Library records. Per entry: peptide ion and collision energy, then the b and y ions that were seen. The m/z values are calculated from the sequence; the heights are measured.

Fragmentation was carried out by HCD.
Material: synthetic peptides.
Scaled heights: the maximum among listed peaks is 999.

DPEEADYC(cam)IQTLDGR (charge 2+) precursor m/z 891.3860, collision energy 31
175.119, 262 (y1)
213.087, 450 (b2)
232.140, 999 (y2)
342.130, 624 (b3)
471.172, 587 (b4)
542.209, 300 (b5)
561.299, 487 (y5)
689.358, 437 (y6)
802.442, 362 (y7)
962.472, 724 (y8)
1125.536, 712 (y9)
1240.563, 861 (y10)
1311.600, 362 (y11)
1440.642, 350 (y12)

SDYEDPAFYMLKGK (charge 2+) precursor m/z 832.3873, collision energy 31
147.113, 70 (y1)
203.066, 150 (b2)
204.134, 200 (y2)
332.229, 170 (y3)
366.130, 310 (b3)
445.313, 140 (y4)
495.172, 120 (b4)
527.791, 220 (y9++)
576.354, 140 (y5)
585.305, 80 (y10++)
610.199, 60 (b5)
649.826, 30 (y11++)
731.358, 130 (y12++)
739.417, 190 (y6)
778.289, 30 (b7)
886.486, 130 (y7)
925.357, 50 (b8)
957.523, 100 (y8)
1054.575, 999 (y9)
1088.421, 30 (b9)
1169.602, 350 (y10)
1298.645, 160 (y11)
1461.708, 20 (y12)

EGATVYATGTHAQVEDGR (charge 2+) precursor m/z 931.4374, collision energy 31
175.119, 120 (y1)
232.140, 629 (y2)
258.108, 110 (b3)
347.167, 120 (y3)
359.156, 160 (b4)
476.210, 210 (y4)
575.278, 220 (y5)
585.779, 90 (y11++)
621.288, 280 (b6)
702.829, 310 (y13++)
703.337, 350 (y6)
752.363, 110 (y14++)
774.374, 320 (y7)
802.887, 150 (y15++)
911.433, 300 (y8)
1012.481, 170 (y9)
1069.502, 609 (y10)
1170.550, 739 (y11)
1241.587, 789 (y12)
1386.665, 150 (b14)
1404.650, 999 (y13)
1503.719, 130 (y14)
1630.734, 100 (b16)

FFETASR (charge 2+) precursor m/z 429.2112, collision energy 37
175.119, 310 (y1)
262.151, 80 (y2)
295.144, 70 (b2)
333.188, 150 (y3)
434.236, 629 (y4)
563.278, 999 (y5)
710.347, 430 (y6)

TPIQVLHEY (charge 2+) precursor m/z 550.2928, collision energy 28
182.081, 60 (y1)
199.108, 240 (b2)
311.124, 60 (y2)
312.192, 140 (b3)
395.235, 260 (b7++)
440.250, 120 (b4)
448.183, 270 (y3)
451.243, 140 (y7++)
459.756, 440 (b8++)
499.769, 999 (y8++)
539.319, 100 (b5)
561.267, 170 (y4)
652.403, 110 (b6)
660.335, 240 (y5)
788.394, 350 (y6)
901.478, 290 (y7)
918.504, 20 (b8)
998.531, 50 (y8)